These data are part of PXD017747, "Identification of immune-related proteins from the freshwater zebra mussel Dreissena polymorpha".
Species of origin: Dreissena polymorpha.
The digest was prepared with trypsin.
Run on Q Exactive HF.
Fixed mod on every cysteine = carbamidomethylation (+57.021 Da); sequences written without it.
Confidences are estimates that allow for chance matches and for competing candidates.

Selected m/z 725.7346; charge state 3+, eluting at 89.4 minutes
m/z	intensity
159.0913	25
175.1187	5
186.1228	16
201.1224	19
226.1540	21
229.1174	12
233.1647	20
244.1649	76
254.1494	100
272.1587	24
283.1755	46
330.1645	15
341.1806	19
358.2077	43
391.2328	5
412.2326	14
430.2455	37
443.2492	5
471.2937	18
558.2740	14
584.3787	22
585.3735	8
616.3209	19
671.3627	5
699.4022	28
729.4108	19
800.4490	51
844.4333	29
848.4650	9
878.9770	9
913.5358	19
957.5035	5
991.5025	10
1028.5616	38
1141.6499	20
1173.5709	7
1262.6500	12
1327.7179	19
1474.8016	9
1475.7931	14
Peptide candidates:
1. GTIFPGKFWLDITDLLNPK, 50%
2. GTIFPGKFWIDITDLLNPK, 50%
The sequence fits with Ile and with Leu.
Neutral mass: 2174.182 Da
Assigned peaks for the leading candidate: 159.0913 immonium W | 186.1228 int(GK) | 201.1224 int(LD-CO) | 226.1540 y2-H2O | 229.1174 int(LD) | 244.1649 y2 | 254.1494 b3-H2O | 272.1587 b3 | 283.1755 int(PGK) | 330.1645 int(DIT) | 341.1806 y3-NH3 | 358.2077 y3 | 430.2455 int(FPGK) | 443.2492 int(LDIT) | 471.2937 y4 | 584.3787 y5 | 616.3209 int(PGKFW) | 699.4022 y6 | 729.4108 int(PGKFWL) | 800.4490 y7 | 844.4333 b15-NH3++ | 848.4650 b8 | 878.9770 y15++ | 913.5358 y8 | 957.5035 b17-H2O++ | 1028.5616 y9 | 1141.6499 y10 | 1262.6500 b11 | 1327.7179 y11 | 1474.8016 y12 | 1475.7931 y12 M+1